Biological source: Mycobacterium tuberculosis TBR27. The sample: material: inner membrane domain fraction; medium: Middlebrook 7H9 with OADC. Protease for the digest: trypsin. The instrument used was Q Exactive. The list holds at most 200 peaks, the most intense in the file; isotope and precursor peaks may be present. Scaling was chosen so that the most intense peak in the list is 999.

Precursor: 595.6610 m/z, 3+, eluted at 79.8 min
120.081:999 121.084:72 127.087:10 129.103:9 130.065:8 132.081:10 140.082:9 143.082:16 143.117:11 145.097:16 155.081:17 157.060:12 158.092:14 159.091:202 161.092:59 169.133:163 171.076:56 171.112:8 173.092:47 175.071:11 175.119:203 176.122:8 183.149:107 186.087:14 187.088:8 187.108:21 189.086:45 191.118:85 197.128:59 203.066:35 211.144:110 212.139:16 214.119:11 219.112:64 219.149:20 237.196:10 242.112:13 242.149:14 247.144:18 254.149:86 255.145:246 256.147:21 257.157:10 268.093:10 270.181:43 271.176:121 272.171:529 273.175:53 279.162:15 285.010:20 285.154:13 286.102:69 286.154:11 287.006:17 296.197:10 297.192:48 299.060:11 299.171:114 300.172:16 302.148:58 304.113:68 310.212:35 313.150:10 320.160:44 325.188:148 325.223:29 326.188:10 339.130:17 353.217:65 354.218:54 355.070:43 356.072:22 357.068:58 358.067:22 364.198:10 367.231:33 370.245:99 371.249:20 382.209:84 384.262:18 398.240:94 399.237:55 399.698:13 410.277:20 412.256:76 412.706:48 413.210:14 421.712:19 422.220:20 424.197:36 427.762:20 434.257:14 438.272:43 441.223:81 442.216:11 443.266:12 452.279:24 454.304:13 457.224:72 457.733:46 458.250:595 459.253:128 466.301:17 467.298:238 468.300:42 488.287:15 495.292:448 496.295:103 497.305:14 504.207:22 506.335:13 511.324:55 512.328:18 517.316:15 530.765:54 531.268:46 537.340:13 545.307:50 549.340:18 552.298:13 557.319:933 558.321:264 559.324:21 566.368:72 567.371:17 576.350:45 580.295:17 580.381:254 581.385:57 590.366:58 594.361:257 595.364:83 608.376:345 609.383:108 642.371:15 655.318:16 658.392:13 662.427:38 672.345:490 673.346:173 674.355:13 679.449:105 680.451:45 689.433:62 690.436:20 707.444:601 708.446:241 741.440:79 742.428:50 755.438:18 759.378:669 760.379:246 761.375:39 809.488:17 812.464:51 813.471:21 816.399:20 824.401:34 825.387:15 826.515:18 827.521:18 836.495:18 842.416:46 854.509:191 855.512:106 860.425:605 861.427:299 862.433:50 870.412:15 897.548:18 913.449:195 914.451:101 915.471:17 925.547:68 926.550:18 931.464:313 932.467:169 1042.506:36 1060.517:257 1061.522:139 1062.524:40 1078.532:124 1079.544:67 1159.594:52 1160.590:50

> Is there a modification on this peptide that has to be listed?
No modification to report.

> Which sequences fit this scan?
LPVGAGLVFATSDVWPR 0.99

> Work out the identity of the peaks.
immonium F 120.08
y4 557.32
y6 759.38
y7 860.43
b8 707.44
y3 458.25
y2 272.17
y5 672.35
b6 495.29
b7 608.38
y8 931.46
y7 M+1 861.43
y4 M+1 558.32
y9-H2O 1060.52
a7 580.38
y6 M+1 760.38
y2-NH3 255.15
b8 M+1 708.45
a6 467.30
y1 175.12
immonium W 159.09
y8-H2O 913.45
b9 854.51
y5 M+1 673.35
y8 M+1 932.47
PV-CO internal 169.13
PVGA internal 325.19
y9-H2O M+1 1061.52
y3 M+1 459.25
y9 1078.53
GAGL internal 299.17
b2 211.14
b7 M+1 609.38
a2 183.15
b9 M+1 855.51
a8 679.45
b6 M+1 496.30
y8-H2O M+1 914.45
PVG internal 254.15
FA-CO internal 191.12
PVGAG internal 382.21
y3-NH3 441.22
immonium F M+1 121.08
TSD-H2O internal 286.10
b10 925.55
TSD internal 304.11
y9 M+1 1079.54
FA internal 219.11
b8-H2O 689.43
TS-CO internal 161.09
PV internal 197.13
FAT-H2O internal 302.15
b7-H2O 590.37
a7 M+1 581.39
TS-H2O internal 171.08
y9-H2O 2+ 530.77
y2 M+1 273.18
y10-H2O 1159.59
y7 M+2 862.43
y10-H2O M+1 1160.59
AT internal 173.09
y7-H2O 842.42
y9-H2O 2+ M+1 531.27
a8 M+1 680.45
TS internal 189.09
FAT internal 320.16
GLV internal 270.18
b5 438.27
a6 M+1 468.30
y9-H2O M+2 1062.52
y6 M+2 761.38
SD internal 203.07
b3 310.21
b4 367.23
y4 M+2 559.32
y2-NH3 M+1 256.15
b8-H2O M+1 690.44
a5 410.28
VF-CO internal 219.15
y7-H2O 2+ M+1 422.22
y7-H2O 2+ 421.71
a9 826.52
b9-H2O 836.50
b10 M+1 926.55
a9 M+1 827.52
VF internal 247.14
a10 897.55
AT-H2O internal 155.08
y10-H2O 2+ 580.30
GAGL internal M+1 300.17
y5-NH3 655.32
AT-CO internal 145.10
y4 2+ 279.16
AGL internal 242.15
y1-NH3 158.09
GAG internal 186.09
b6 M+2 497.31
y5 M+2 674.36
VGAG internal 285.15
GL-CO internal 143.12
VW internal 286.15
SD-CO internal 175.07
PVGA internal M+1 326.19
y1 M+1 176.12
GL internal 171.11

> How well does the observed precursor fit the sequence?
The deviation from the calculated m/z of 595.6613 is -0.5 ppm.